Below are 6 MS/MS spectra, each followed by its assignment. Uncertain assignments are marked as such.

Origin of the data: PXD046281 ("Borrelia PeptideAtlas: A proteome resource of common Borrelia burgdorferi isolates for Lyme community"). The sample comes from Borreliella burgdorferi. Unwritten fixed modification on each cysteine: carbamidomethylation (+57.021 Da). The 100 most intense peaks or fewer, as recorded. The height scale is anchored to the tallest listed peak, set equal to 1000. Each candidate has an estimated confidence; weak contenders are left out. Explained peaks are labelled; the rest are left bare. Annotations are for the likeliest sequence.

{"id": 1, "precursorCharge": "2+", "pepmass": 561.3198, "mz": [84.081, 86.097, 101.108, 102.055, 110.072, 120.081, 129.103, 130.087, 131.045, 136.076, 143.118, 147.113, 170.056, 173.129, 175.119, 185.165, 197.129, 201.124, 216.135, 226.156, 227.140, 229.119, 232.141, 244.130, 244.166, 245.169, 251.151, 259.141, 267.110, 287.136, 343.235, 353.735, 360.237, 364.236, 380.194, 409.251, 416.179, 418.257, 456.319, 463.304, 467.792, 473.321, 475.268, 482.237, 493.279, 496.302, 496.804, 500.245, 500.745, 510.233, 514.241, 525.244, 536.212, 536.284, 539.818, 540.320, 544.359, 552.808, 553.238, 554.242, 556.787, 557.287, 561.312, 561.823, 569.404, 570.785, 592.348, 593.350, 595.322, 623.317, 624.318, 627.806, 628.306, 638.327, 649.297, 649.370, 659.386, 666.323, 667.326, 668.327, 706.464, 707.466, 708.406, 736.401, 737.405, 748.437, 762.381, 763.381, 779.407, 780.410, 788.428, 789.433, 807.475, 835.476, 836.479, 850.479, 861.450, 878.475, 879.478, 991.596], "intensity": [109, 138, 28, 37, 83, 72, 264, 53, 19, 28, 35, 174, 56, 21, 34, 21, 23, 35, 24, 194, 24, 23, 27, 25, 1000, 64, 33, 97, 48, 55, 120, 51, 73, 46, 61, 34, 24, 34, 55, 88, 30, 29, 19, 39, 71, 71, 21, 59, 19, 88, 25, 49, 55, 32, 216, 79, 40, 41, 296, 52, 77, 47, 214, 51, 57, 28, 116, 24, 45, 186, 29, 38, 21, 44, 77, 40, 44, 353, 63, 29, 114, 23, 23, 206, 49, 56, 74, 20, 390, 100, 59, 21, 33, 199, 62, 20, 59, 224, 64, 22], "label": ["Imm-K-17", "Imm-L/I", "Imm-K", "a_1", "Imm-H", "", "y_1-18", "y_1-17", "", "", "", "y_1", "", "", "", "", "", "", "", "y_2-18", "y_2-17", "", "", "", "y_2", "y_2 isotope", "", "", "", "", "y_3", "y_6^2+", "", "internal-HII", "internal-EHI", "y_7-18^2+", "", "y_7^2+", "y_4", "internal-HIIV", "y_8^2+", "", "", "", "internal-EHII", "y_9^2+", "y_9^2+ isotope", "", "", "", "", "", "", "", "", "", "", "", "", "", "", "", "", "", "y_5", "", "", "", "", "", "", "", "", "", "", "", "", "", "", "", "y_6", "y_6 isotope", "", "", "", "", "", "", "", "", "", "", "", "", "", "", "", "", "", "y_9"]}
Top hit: [+42.0106]-SGVEHIIVPK via the M+1 peak
Certainty: 90%

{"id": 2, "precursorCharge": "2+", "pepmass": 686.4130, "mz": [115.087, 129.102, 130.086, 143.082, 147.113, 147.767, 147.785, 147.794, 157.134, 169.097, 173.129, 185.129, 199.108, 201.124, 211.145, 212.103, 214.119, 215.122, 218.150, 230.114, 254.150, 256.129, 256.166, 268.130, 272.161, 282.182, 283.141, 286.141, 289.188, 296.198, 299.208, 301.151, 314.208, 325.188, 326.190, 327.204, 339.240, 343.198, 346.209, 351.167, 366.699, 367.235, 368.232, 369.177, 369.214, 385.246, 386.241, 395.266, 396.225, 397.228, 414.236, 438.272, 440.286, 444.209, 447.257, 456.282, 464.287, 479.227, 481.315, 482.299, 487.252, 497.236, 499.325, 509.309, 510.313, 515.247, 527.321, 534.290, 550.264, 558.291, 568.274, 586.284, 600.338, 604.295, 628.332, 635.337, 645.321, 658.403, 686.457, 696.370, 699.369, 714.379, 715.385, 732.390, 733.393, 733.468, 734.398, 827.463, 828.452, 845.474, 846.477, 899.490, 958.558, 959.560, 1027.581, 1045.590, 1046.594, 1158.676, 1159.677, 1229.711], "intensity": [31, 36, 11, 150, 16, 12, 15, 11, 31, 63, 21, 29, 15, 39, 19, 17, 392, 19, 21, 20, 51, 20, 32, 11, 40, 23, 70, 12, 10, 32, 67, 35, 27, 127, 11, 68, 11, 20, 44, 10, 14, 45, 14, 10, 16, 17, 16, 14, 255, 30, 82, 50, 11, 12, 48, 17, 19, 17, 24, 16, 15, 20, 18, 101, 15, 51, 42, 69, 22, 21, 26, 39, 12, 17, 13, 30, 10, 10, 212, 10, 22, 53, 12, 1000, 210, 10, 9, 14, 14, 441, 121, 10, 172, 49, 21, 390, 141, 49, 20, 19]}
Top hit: not identified

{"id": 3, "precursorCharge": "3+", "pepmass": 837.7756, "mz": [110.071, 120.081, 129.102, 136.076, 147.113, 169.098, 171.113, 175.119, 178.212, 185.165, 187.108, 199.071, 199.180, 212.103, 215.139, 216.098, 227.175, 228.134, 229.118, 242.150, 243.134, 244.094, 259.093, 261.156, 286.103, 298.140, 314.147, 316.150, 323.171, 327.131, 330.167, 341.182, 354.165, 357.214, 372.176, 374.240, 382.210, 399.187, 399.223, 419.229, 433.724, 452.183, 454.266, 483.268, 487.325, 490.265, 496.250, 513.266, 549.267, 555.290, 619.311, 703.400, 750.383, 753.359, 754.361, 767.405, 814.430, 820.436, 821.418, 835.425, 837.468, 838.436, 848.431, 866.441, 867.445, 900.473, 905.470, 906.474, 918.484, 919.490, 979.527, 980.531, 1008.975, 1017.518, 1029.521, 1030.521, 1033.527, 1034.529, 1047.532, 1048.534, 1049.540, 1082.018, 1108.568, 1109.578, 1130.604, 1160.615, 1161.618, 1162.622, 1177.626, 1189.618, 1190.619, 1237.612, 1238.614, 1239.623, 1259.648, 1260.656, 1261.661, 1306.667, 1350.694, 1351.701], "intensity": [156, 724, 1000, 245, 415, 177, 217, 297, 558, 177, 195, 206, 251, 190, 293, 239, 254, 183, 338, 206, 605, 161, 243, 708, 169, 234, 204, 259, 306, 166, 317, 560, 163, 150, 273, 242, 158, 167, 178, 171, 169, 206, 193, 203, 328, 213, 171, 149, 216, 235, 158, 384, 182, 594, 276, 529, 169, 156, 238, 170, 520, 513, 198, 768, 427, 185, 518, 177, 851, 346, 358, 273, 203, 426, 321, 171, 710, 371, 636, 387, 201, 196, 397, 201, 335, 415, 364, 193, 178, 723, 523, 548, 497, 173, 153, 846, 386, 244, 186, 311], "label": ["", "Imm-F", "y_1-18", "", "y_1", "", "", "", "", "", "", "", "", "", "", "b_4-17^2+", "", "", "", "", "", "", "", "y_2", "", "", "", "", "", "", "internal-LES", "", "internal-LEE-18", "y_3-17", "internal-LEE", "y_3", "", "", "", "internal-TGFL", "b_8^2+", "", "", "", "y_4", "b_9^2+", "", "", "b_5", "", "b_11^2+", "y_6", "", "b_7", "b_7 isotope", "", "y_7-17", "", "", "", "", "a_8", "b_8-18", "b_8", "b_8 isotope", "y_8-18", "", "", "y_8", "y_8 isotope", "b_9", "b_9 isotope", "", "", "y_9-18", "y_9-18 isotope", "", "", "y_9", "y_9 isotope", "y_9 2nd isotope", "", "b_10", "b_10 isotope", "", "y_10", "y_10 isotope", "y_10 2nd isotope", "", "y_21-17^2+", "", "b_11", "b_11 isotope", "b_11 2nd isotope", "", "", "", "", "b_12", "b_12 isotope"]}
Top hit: N[+0.9840]GKFTGFLLEELLESQTDLINK via the M+1 peak
Certainty: 99%

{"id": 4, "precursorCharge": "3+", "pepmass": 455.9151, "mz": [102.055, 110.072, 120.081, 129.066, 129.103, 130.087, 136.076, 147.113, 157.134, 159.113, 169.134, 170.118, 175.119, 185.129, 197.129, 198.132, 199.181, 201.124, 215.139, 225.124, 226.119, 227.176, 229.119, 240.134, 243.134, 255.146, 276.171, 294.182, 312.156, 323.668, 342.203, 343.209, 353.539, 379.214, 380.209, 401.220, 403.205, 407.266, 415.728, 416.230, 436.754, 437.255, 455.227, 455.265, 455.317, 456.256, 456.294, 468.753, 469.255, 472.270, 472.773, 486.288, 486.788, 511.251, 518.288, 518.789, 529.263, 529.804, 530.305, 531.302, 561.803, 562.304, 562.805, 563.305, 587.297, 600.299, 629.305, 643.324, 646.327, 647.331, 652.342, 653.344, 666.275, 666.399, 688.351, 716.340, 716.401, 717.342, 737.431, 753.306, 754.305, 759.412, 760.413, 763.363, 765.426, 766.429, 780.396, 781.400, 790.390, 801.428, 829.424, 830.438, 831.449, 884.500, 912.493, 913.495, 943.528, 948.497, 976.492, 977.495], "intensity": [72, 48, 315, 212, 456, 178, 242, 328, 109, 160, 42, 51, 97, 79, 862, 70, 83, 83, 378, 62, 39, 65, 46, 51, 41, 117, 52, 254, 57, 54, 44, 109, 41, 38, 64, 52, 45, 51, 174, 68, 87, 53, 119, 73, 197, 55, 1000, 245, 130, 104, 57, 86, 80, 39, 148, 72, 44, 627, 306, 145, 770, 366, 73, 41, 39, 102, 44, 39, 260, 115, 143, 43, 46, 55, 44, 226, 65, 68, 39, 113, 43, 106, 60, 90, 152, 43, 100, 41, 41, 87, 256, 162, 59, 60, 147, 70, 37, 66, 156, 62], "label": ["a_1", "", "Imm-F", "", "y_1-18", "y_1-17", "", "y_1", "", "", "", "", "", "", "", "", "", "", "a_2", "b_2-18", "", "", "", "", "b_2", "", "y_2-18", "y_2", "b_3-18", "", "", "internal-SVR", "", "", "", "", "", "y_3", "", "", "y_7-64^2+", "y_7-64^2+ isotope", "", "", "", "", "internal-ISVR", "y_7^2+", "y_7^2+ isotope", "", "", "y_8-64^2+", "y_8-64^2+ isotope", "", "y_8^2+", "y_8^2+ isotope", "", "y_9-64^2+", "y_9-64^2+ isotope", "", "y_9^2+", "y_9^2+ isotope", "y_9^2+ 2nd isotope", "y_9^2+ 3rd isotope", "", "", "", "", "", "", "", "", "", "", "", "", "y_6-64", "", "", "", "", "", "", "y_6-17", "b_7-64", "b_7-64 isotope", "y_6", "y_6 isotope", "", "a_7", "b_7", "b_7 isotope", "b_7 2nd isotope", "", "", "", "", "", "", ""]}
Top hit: EISVRPM[+15.9949]EIFK via the M+1 peak
Certainty: 99%

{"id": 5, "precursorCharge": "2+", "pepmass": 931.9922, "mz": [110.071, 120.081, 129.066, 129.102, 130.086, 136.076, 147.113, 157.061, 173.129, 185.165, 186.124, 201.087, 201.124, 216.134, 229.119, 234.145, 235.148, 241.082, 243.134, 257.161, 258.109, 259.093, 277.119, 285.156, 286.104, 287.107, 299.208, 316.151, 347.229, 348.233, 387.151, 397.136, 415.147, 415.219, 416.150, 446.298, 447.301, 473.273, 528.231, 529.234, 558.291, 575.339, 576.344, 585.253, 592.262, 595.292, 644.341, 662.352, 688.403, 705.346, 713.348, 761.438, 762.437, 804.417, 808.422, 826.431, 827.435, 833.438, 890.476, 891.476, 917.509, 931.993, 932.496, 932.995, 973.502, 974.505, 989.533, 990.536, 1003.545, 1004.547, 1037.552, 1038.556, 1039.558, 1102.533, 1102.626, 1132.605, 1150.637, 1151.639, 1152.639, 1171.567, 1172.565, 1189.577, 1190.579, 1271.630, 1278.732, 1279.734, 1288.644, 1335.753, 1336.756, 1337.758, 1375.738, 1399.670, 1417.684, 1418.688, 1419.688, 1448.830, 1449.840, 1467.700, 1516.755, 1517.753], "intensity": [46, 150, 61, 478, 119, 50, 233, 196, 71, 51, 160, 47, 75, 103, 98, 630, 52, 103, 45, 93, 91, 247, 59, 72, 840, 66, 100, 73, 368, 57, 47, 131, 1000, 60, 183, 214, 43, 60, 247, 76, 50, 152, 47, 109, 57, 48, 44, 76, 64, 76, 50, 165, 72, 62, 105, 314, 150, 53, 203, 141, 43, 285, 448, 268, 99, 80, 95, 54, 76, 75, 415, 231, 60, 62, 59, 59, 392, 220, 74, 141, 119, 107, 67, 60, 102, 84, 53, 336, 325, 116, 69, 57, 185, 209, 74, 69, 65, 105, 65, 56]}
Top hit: no peptide assigned

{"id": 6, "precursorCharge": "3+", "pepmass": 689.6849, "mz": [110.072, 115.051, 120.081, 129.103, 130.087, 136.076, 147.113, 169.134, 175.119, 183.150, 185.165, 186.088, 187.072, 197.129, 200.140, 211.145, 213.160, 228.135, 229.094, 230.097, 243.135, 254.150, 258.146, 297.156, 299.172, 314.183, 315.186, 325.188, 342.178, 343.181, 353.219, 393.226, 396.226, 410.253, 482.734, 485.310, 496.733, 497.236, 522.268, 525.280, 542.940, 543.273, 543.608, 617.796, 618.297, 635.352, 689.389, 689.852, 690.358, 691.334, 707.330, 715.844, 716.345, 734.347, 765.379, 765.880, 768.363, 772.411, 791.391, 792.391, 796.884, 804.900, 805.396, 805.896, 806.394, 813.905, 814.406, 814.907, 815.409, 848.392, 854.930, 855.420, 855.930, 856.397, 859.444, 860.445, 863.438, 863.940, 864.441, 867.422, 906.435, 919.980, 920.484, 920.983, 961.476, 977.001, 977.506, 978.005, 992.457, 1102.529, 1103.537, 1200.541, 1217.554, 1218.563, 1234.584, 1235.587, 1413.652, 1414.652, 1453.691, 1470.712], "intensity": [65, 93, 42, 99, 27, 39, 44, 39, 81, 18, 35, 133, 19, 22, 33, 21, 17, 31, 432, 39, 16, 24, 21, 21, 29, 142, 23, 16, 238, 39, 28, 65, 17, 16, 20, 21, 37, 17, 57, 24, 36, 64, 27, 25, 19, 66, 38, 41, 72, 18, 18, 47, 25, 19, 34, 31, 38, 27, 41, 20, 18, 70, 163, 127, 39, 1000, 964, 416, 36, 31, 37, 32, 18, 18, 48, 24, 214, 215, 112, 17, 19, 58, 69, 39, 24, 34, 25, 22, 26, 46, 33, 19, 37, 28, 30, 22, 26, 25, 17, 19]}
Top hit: none found